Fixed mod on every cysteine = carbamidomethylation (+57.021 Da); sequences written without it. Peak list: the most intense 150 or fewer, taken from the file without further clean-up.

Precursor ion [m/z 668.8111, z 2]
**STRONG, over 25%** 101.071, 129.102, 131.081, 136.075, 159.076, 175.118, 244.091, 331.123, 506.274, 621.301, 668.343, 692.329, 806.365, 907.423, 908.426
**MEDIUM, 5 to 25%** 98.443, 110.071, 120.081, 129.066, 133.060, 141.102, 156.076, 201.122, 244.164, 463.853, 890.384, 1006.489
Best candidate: SAGDVTNADVMTR
Probability correct: 99%
Mods: none
Calculated monoisotopic mass: 1335.6089 Da
Mass error: -0.9 ppm
Share of listed intensity explained: 63%
Backbone bonds with an ion: 7 of 12
Species: Phaeocystis antarctica
Order not fixed by the main ion series: S1-A2, G3-D4, T6-N7, V10-T12
Assignments: 101.071 -> internal AG-CO, 129.066 -> internal AG, 131.081 -> a2, 159.076 -> b2, 175.118 -> y1, 201.122 -> internal VT, 244.091 -> internal AGD, 331.123 -> b4, 506.274 -> y4, 621.301 -> y5, 692.329 -> y6, 907.423 -> y8, 908.426 -> y8 M+1, 1006.489 -> y9

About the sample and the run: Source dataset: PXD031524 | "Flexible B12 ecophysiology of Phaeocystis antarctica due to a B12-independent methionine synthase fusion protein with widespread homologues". Derived from Phaeocystis antarctica. For digestion, trypsin was used. Which instrument? Q Exactive.